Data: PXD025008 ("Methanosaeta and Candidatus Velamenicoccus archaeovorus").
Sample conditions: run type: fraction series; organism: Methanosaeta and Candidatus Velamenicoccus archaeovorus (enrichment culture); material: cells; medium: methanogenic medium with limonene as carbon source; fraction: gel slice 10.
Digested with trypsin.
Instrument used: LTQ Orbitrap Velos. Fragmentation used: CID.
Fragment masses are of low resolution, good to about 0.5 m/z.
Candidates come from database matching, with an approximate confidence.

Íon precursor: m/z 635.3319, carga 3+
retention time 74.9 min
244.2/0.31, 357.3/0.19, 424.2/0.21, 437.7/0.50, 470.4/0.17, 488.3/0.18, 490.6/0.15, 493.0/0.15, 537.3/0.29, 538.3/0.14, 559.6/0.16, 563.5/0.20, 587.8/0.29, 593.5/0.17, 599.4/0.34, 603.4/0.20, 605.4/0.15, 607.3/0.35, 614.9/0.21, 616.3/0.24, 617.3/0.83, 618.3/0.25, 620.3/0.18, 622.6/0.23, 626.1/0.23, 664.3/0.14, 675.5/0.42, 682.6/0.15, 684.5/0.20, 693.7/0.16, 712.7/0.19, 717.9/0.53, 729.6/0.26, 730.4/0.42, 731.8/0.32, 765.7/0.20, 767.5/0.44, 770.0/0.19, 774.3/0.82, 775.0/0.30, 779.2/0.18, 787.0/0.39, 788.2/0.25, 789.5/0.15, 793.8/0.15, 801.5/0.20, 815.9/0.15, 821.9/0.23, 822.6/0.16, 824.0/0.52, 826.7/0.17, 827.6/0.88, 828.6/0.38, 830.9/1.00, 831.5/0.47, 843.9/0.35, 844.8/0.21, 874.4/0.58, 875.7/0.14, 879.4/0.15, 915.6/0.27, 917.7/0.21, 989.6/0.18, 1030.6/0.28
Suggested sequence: EQLAIESFANAMEIIPK
Conf.: near certain, 99%
Calculated mass: 1902.9761 Da
Precursor error: -1.2 ppm
Intensity explained: 38%
Bonds covered: 12 of 16
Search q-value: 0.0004
Observed mass: 1902.974 Da
Residues the ladder does not order: E1-Q2, S7-A9, P16-K17
Identified fragments:
244.2  y2
357.3  y3
424.2  b4-H2O
470.4  y4
537.3  b5-H2O
587.8  b11++
599.4  y5
675.5  y12++
684.5  b6
717.9  b13++
730.4  y6
731.8  y13++
767.5  y14++
774.3  b14++
801.5  y7
824.0  y15++
830.9  b15++
915.6  y8
989.6  b9